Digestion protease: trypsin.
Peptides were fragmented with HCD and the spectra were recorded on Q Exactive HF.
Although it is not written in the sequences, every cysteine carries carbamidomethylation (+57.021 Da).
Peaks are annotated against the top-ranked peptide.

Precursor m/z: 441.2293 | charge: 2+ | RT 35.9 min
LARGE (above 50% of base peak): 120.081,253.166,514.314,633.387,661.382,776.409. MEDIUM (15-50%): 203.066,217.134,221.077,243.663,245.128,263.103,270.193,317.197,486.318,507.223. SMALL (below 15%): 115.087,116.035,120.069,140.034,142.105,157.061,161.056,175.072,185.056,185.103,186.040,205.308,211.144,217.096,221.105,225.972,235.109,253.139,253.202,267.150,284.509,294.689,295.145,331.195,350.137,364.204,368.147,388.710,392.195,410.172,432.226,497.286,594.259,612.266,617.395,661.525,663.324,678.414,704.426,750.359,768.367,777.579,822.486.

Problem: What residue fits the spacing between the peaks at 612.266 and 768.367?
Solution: They sit 156.101 apart, and that matches arginine (R) (residue mass 156.101).

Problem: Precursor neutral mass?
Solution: 880.444 Da, obtained as 2 × (m/z − 1.00728).

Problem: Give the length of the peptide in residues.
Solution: It contains 7 residues.

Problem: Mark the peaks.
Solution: 221.08 (y(2)), 368.15 (y(3)), 612.27 (y(5)), 768.37 (y(6)), 270.19 (b(2)), 514.31 (b(4)), 661.38 (b(5)), 331.20 (b(5)(2+)), 776.41 (b(6)), 388.71 (b(6)(2+)), 203.07 (y(2)-H2O), 350.14 (y(3)-H2O), 594.26 (y(5)-H2O), 750.36 (y(6)-H2O), 253.17 (b(2)-NH3), 497.29 (b(4)-NH3), 486.32 (a(4)), 633.39 (a(5)), 432.23 (precursor-H2O(2+)), 217.13 (internal PF-CO), 235.11 (internal FD-CO), 245.13 (internal PF), 263.10 (internal FD), 267.15 (internal FF-CO), 295.15 (internal FF), 392.20 (internal PFF), 410.17 (internal FFD), 507.22 (internal PFFD), 120.08 (Imm-F)

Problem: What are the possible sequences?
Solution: IRPFFDS (almost certain)

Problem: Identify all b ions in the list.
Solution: b2, b4, b5 and b6.

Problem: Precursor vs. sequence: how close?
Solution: The mass error is -0.3 ppm, as the calculated m/z is 441.2294.

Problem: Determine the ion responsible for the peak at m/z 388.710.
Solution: m/z: 388.710 | Ion: b(6)(2+) | Description: the first 6 residues (IRPFFD), charge 2+